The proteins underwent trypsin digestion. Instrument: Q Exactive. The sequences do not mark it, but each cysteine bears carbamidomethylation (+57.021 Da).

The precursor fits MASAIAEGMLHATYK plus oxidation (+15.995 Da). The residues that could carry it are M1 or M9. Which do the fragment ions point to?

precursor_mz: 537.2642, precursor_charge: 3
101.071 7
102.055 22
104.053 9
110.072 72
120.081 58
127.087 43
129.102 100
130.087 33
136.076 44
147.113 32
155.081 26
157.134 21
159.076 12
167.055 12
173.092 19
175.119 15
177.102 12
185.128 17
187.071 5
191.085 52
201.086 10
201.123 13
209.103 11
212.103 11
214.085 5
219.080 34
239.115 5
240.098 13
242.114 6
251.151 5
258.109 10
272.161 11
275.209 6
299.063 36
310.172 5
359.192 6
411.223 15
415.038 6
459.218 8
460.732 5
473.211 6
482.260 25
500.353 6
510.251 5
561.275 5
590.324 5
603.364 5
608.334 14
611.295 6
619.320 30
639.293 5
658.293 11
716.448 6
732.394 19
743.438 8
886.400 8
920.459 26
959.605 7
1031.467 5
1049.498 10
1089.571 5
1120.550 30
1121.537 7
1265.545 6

It is on M1, making the peptide M(+15.99)ASAIAEGMLHATYK. With the modification on M1 there is a fit to b2 at 219.080, y8 at 920.459 and y10 at 1120.550; with it on M9 there is not.

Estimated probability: 99%
Peak annotations: E immonium = 102.055, M immonium = 104.053, H immonium = 110.072, y1-H2O = 129.102, y1-NH3 = 130.087, Y immonium = 136.076, y1 = 147.113, b2-CH4SO = 155.081, internal-AI-CO = 157.134, internal-AS = 159.076, internal-AT = 173.092, internal-AI = 185.128, internal-EG = 187.071, a2 = 191.085, internal-AE = 201.086, internal-HA = 209.103, b2 = 219.080, internal-AEG-H2O = 240.098, b3-CH4SO = 242.114, internal-LH = 251.151, internal-AEG = 258.109, internal-SAI = 272.161, y2 = 310.172, y3 = 411.223, y8^2+ = 460.732, internal-HATY = 473.211, y4 = 482.260, b6 = 561.275, y5 = 619.320, y6 = 732.394, y8 = 920.459, y9 = 1049.498, y10 = 1120.550